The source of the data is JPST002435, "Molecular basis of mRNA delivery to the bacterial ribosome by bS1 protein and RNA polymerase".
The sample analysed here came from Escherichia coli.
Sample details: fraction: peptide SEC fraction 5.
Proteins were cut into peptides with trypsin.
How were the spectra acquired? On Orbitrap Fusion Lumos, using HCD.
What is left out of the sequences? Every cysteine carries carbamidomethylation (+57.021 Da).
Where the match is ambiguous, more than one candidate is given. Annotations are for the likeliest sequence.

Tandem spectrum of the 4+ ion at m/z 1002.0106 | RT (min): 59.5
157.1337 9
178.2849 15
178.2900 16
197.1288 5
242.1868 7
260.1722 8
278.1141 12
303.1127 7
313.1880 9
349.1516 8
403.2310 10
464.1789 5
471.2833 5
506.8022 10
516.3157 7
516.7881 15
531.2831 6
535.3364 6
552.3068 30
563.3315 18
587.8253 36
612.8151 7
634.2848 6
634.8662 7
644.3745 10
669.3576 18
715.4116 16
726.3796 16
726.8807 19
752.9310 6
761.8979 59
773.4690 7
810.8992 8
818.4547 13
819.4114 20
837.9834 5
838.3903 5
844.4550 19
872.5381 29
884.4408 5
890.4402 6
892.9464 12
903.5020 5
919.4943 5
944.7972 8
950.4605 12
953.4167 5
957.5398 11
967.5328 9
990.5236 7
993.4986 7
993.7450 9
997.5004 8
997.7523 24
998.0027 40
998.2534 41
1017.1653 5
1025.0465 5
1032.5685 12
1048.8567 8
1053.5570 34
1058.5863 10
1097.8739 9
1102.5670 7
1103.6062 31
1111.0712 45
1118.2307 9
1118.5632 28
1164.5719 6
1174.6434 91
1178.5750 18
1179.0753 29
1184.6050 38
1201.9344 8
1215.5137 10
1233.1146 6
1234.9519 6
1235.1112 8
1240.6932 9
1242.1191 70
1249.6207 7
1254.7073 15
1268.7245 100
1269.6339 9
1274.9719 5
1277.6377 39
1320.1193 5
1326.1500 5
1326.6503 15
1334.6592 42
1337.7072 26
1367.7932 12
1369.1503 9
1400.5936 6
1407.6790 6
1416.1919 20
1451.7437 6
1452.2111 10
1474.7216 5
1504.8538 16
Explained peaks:
m/z 260.1722: y2 +AR[Methyl]
m/z 403.2310: y3 +E[Methyl]
m/z 516.3157: y4 +L
m/z 644.3745: y5 +Q
m/z 715.4116: y6 +A
m/z 844.4550: y7 +E
m/z 957.5398: y8 +L
m/z 1058.5863: y9 +T
m/z 1268.7245: y11 +PL
m/z 634.8662: y11^2
m/z 1367.7932: y12 +V
m/z 1504.8538: y13 +H
m/z 752.9310: y13^2
m/z 837.9834: y15^2 +AV
m/z 903.5020: y16^2 +M
m/z 967.5328: y17^2 +Q
m/z 1025.0465: y18^2 +D
m/z 1053.5570: y19^2 +G
m/z 1111.0712: y20^2 +D
m/z 1184.6050: y21^2 +F
m/z 1242.1191: y22^2 +D
m/z 1277.6377: y23^2 +A
m/z 1334.6592: y24^2 +N
m/z 1416.1919: y25^2 +Y
m/z 313.1880: b3 +AIQ
m/z 563.3315: b5 +LH
m/z 773.4690: b7 +PL
m/z 872.5381: b8 +V
m/z 1032.5685: b9 +C
m/z 516.7881: b9^2
m/z 1103.6062: b10 +A
m/z 552.3068: b10^2
m/z 1174.6434: b11 +A
m/z 587.8253: b11^2
m/z 1337.7072: b12 +Y
m/z 669.3576: b12^2
m/z 1451.7437: b13 +N
m/z 726.3796: b13^2
m/z 761.8979: b14^2 +A
m/z 819.4114: b15^2 +D
m/z 892.9464: b16^2 +F
m/z 950.4605: b17^2 +D
m/z 1369.1503: b25^2
m/z 1102.5670: y20-17^2
m/z 1233.1146: y22-18^2
m/z 1326.1500: y24-17^2
m/z 1407.6790: y25-17^2
m/z 810.8992: b15-17^2
m/z 884.4408: b16-17^2
m/z 157.1337: a2
m/z 535.3364: a5
m/z 997.5004: precursor-18^4
m/z 997.7523: precursor-17^4
m/z 197.1288: internal-VP
m/z 278.1141: internal-YN
m/z 303.1127: internal-CAA
m/z 349.1516: internal-AYN
m/z 464.1789: internal-YNAD
m/z 726.8807: b13^2 isotope
m/z 998.0027: precursor-17^4 isotope
m/z 998.2534: precursor-17^4 2nd isotope
m/z 1326.6503: y24-17^2 isotope
Peptide call: AIQLHPLVCAAYNADFDGDQMAVHVPLTLEAQLE[Methyl]AR[Methyl], probability 0.90
Modifications: methylation on E34 and methylation on R36
Chemical formula: C177H278N48O54S2
Share of listed intensity explained: 78%
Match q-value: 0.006
Neutral mass: 4004.013 Da